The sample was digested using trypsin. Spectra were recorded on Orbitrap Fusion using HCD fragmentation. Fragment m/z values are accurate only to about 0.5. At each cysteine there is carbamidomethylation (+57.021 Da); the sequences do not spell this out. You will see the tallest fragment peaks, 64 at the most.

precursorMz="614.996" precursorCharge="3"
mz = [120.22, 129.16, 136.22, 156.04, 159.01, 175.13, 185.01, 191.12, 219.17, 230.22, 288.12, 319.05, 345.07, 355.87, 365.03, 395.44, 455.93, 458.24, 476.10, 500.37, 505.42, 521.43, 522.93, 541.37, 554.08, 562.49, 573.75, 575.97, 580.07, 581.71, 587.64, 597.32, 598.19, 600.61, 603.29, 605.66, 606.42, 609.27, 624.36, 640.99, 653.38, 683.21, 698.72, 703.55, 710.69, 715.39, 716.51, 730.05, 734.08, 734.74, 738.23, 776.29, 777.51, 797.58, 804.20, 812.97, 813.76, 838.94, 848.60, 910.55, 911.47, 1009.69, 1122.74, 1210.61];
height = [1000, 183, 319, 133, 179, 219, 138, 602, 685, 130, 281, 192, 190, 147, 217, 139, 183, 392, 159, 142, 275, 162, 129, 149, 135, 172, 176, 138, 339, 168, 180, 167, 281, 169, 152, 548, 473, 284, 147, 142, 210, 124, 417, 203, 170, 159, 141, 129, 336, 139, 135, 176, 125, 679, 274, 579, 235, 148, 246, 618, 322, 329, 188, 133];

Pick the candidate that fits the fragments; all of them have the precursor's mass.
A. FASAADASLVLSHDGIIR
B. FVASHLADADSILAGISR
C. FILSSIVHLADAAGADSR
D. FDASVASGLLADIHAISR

(A)

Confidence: near certain
Annotation: [(120.22, "immonium F"), (175.13, "y1"), (191.12, "a2"), (219.17, "b2"), (288.12, "y2 or b3-18"), (355.87, "y6^2+"), (455.93, "y8^2+"), (458.24, "y4"), (505.42, "y9^2+"), (605.66, "y11^2+"), (609.27, "parent-18^3+"), (640.99, "y12^2+"), (698.72, "y13^2+"), (734.08, "y14^2+"), (797.58, "y7"), (812.97, "y16^2+"), (848.60, "y17^2+"), (910.55, "y8"), (911.47, "y8 M+1"), (1009.69, "y9"), (1122.74, "y10")]